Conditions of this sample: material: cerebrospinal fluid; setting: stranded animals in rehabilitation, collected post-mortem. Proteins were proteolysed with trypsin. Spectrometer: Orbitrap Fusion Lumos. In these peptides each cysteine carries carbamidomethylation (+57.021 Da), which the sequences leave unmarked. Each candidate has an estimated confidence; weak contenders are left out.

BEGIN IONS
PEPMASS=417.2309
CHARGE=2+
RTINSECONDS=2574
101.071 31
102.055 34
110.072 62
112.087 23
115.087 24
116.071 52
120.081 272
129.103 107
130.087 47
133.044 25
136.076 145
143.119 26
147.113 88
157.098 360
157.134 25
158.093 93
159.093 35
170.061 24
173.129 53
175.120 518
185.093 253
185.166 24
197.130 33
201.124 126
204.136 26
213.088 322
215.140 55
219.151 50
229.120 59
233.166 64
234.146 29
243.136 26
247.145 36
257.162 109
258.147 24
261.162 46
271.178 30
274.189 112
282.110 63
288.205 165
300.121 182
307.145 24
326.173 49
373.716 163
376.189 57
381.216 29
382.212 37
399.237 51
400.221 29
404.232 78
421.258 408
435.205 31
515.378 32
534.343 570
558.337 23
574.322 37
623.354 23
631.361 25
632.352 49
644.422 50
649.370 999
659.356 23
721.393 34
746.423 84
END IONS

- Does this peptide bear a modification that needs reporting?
  No modification to report.

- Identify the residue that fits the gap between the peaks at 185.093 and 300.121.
  The gap comes to 115.028. The residue that fits is aspartate (D), residue mass 115.027.

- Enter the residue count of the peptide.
  Its length is 7 residues.

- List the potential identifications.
  SPDIFVR (0.99)

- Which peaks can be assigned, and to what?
  112.087: immonium R-NH3; 120.081: immonium F; 157.098: a2; 158.093: y1-NH3; 175.120: y1; 185.093: b2; 201.124: internal DI-CO; 213.088: internal PD; 219.151: internal FV-CO; 229.120: internal DI; 233.166: internal IF-CO; 247.145: internal FV; 257.162: y2-NH3; 261.162: internal IF; 274.189: y2; 282.110: b3-H2O; 300.121: b3; 326.173: internal PDI; 373.716: y6^2; 376.189: internal DIF; 404.232: y3-NH3; 421.258: y3; 534.343: y4; 631.361: y5-H2O; 649.370: y5; 746.423: y6

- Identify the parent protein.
  Electron transfer flavoprotein subunit alpha (ETFA, A0A6J2B6K7), residues 147 to 153.

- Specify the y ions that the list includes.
  y1, y2, y3, y4, y5 and y6.

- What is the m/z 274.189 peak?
  The ion y2 gives the peak at m/z 274.189; it corresponds to the last 2 residues (VR), charge 1+.

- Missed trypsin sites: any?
  Zero.